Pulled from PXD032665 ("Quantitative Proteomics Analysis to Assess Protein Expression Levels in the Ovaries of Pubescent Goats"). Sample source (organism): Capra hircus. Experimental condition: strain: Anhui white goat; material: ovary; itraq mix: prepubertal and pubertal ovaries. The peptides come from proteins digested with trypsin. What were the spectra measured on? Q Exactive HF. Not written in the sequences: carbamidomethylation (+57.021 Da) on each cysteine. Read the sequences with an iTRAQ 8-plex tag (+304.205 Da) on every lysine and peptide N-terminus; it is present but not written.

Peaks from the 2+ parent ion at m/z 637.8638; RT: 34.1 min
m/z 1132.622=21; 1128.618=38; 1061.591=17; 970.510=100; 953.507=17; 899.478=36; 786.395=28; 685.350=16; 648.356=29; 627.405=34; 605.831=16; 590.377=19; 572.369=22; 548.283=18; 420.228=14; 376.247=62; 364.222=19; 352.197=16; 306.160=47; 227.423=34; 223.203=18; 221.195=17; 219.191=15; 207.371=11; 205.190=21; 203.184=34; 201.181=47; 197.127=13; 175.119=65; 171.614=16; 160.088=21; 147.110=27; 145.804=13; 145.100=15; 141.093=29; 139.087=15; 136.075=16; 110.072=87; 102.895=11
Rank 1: ALTHLEMR (almost certain, 99%)
Mods: only the fixed ones
Chemical formula: C48[13C]7H95N16[15N]O15S
Calculated mass: 1273.7119 Da
Cleavages seen: 6 of 7
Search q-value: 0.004
Measured neutral mass: 1273.713 Da
Ions assigned:
175.119 → y1
306.160 → y2
548.283 → y4
685.350 → y5
786.395 → y6
899.478 → y7
376.247 → b1
590.377 → b3
364.222 → b4++
572.369 → b3-H2O
352.197 → LTH internal
110.072 → imm H